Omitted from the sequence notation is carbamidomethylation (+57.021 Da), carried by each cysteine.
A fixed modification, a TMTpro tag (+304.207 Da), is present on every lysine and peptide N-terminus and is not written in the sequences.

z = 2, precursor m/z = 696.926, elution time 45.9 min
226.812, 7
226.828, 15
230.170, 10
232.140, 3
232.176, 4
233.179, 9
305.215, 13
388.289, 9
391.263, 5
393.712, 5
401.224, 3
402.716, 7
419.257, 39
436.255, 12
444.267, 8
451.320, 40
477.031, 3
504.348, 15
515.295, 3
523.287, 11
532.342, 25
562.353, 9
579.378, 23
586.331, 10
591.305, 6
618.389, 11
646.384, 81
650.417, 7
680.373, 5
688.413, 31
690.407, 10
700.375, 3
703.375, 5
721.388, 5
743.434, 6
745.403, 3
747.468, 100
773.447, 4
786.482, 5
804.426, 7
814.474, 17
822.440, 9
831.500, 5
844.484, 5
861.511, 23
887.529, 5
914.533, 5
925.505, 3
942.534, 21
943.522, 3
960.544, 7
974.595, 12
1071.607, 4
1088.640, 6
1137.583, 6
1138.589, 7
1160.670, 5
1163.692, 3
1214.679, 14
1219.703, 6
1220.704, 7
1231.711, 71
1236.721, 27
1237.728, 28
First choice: NLNPAQK
P(correct): 99%
Mods: only the fixed ones
Monoisotopic mass: 1391.8382 Da
Explained intensity: 57%
Backbone bonds with an ion: 6 of 6
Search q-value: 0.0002
Protein: DNA 3'-5' helicase (pcrA, Q6MI36)
Residues: 10-16
Residues whose order the peaks leave open: none
Marked peaks:
226.812, 7 "?"
226.828, 15 "?"
230.170, 10 "?"
232.140, 3 "?"
232.176, 4 "?"
233.179, 9 "?"
305.215, 13 "tag ion"
388.289, 9 "?"
391.263, 5 "a1"
393.712, 5 "?"
401.224, 3 "?"
402.716, 7 "?"
419.257, 39 "b1"
436.255, 12 "?"
444.267, 8 "?"
451.320, 40 "y1"
477.031, 3 "?"
504.348, 15 "a2"
515.295, 3 "?"
523.287, 11 "?"
532.342, 25 "b2"
562.353, 9 "y2-NH3"
579.378, 23 "y2"
586.331, 10 "?"
591.305, 6 "?"
618.389, 11 "a3"
646.384, 81 "b3"
650.417, 7 "y3"
680.373, 5 "?"
688.413, 31 "prec-NH3++"
690.407, 10 "?"
700.375, 3 "?"
703.375, 5 "?"
721.388, 5 "?"
743.434, 6 "b4"
745.403, 3 "?"
747.468, 100 "y4"
773.447, 4 "?"
786.482, 5 "a5"
804.426, 7 "?"
814.474, 17 "b5"
822.440, 9 "?"
831.500, 5 "?"
844.484, 5 "y5-NH3"
861.511, 23 "y5"
887.529, 5 "?"
914.533, 5 "a6"
925.505, 3 "b6-NH3"
942.534, 21 "b6"
943.522, 3 "?"
960.544, 7 "?"
974.595, 12 "y6"
1071.607, 4 "?"
1088.640, 6 "?"
1137.583, 6 "?"
1138.589, 7 "?"
1160.670, 5 "?"
1163.692, 3 "?"
1214.679, 14 "?"
1219.703, 6 "?"
1220.704, 7 "?"
1231.711, 71 "?"
1236.721, 27 "?"
1237.728, 28 "?"

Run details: Origin (species): Bdellovibrio bacteriovorus HD100. Sample details: strain: HD100 and K-12 MG1655; material: cell pellet; genotype: wild type; medium: Ca/HEPES buffer. Proteolysis: trypsin. Source instrument: Orbitrap Fusion Lumos.